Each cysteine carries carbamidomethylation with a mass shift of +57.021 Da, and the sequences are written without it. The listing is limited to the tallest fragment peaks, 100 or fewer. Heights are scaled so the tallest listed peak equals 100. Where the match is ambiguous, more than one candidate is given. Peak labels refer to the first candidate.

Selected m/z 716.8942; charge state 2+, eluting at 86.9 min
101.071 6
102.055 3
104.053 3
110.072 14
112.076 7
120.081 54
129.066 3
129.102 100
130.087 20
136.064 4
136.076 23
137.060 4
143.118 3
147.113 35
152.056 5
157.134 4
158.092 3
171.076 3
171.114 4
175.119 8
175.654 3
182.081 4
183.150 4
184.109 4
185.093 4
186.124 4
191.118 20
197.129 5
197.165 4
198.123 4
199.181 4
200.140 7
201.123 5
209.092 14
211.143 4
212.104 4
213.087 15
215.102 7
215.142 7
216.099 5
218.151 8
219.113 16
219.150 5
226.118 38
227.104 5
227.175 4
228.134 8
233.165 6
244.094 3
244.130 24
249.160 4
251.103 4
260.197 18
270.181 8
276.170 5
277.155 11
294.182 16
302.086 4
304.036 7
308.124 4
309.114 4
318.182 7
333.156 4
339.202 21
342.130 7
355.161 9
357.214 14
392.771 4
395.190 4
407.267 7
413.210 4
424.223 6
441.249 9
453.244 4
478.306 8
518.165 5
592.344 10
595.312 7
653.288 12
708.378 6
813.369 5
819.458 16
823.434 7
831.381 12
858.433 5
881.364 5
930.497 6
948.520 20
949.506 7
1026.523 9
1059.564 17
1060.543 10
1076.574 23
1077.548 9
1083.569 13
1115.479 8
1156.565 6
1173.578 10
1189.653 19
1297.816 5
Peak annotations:
129.102  y1-H2O
120.081  imm. F
226.118  b2-H2O
147.113  y1
244.130  b2
1076.574  y9
339.202  b3-H2O
948.520  y8
130.087  y1-NH3
1189.653  y10
260.197  y2
1059.564  y9-NH3
357.214  b3
1173.578  b10
592.344  y5
1026.523  b9
478.306  y4
823.434  b7-H2O
407.267  y3
101.071  imm. Q
930.497  y8-H2O
1156.565  b10-NH3
708.378  parent-NH3^2+
227.104  b2-NH3
333.156  int. NAF
102.055  imm. E
Assignment: DKLQENLNAFIK [0.99]
Modifications: none | Elemental formula: C64H105N17O20 | Calculated mass: 1431.7722 Da | Mass error: +1.2 ppm | Explained intensity: 49% | Bonds covered: 8 of 11 | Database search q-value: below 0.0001 | Residues the ladder does not order: D1-K2, E5-L7

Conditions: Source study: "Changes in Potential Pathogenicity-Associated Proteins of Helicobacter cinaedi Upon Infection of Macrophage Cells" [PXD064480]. Organism: Helicobacter cinaedi CCUG 18818 = ATCC BAA-847. Bacterial cells lysed in SDS/urea, reduced with DTT, alkylated with iodoacetamide, trypsin digested, StageTip desalted; nanoLC on 50 cm C18 column, Q Exactive HF-X DDA top-15 HCD; Mascot and X! Tandem search. Recorded for this sample: strain: ATCC BAA-847. Cleavage enzyme: trypsin.